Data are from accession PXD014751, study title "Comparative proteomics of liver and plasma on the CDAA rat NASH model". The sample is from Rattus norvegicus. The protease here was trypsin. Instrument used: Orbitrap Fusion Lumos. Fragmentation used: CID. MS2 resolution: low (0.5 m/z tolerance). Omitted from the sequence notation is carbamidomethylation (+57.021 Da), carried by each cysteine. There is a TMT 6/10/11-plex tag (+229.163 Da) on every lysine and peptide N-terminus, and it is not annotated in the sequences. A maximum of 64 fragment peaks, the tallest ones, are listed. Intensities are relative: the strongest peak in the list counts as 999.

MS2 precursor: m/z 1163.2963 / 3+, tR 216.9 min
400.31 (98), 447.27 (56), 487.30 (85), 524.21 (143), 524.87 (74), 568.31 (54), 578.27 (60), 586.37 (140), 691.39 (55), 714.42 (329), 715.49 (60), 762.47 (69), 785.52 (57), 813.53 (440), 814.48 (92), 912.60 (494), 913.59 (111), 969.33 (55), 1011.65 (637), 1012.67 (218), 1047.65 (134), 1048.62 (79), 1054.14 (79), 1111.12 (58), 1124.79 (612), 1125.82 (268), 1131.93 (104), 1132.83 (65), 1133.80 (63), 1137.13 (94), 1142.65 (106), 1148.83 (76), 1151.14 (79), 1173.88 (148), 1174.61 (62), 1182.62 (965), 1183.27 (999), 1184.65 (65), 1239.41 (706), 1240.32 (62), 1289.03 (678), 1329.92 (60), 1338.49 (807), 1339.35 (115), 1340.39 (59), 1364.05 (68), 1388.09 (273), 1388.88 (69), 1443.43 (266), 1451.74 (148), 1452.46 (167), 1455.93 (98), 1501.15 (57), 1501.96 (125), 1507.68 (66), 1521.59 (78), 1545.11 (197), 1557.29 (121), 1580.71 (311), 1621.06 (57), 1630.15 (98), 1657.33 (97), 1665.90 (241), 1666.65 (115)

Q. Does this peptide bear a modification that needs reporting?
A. No, nothing to report.

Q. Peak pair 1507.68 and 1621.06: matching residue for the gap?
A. A difference of 113.38 is observed; it matches leucine or isoleucine (L/I), residue mass 113.08.

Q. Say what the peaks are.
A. {"y2+ +AK": 447.27, "y3+ +M": 578.27, "y4+ +L": 691.39, "y5+ +A": 762.47, "y7+ +RE": 1047.65, "y11+": 1507.68, "y12+ +L": 1621.06, "y19++": 1182.62, "y20++ +I": 1239.41, "y21++ +V": 1289.03, "y22++ +V": 1338.49, "y23++ +V": 1388.09, "y24++ +Q": 1451.74, "y26++ +SV": 1545.11, "y27++ +A": 1580.71, "b2+ +VA": 400.31, "b3+ +S": 487.30, "b4+ +V": 586.37, "b5+ +Q": 714.42, "b6+ +V": 813.53, "b7+ +V": 912.60, "b8+ +V": 1011.65, "b9+ +I": 1124.79, "b25++": 1455.93, "b26++ +M": 1521.59, "b27++ +A": 1557.29, "b4-H2O+": 568.31, "a6+": 785.52, "b5+ iso1": 715.49, "b6+ iso1": 814.48, "b7+ iso1": 913.59, "b8+ iso1": 1012.67, "y7+ iso1": 1048.62, "b9+ iso1": 1125.82}

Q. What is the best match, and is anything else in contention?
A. VASVQVVVIPCGITNTLSEEDREALMAK
How sure: 99%

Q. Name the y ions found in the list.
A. y2, y3, y4, y5, y7, y11, y12, y19, y20, y21, y22, y23, y24, y26 and y27.